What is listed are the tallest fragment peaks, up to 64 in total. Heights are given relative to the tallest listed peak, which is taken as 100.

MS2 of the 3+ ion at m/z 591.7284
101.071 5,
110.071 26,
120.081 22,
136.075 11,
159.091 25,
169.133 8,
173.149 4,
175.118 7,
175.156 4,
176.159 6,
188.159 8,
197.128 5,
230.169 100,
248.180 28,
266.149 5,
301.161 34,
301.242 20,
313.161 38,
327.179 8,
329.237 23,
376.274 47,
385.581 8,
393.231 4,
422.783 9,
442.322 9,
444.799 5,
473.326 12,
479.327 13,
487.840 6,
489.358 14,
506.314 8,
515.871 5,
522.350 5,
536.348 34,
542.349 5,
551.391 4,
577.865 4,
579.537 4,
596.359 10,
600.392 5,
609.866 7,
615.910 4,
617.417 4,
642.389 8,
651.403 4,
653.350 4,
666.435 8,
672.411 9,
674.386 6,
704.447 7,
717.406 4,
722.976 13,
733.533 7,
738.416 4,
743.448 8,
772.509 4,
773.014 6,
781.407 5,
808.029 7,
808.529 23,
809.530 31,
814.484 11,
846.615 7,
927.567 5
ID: [TMT6plex]-VITEAAILK[TMT6plex]K[TMT6plex] (99%)
Mods: a TMT 6/10/11-plex tag on the N-terminus, a TMT 6/10/11-plex tag on K9 and a TMT 6/10/11-plex tag on K10
Calculated mass: 1772.1744 Da
Explained intensity: 35%
Bonds covered: 9 of 9
Protein: Protein Niban 1 (Niban1, Q3UW53)
Protein positions: 555-564
Measured neutral mass: 1772.163 Da
Order not fixed by the main ion series: none
Fragment matches:
230.169 whole tag
301.242 a1
329.237 b1
376.274 y1
442.322 b2
515.871 y5^2
551.391 y6^2
615.910 y7^2
666.435 y8^2
672.411 b4
722.976 y9^2
733.533 y2
743.448 b5
814.484 b6
846.615 y3
927.567 b7

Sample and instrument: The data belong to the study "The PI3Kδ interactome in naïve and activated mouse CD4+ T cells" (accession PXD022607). The sample was obtained from Mus musculus. The sample: material: CD4+ T cell blasts; extract: streptavidin affinity purification; mixed: p110δ-AviTag vs control pull-down, unstimulated vs TCR-stimulated. Protease used: trypsin. MS/MS on Q Exactive Plus, fragmentation by HCD.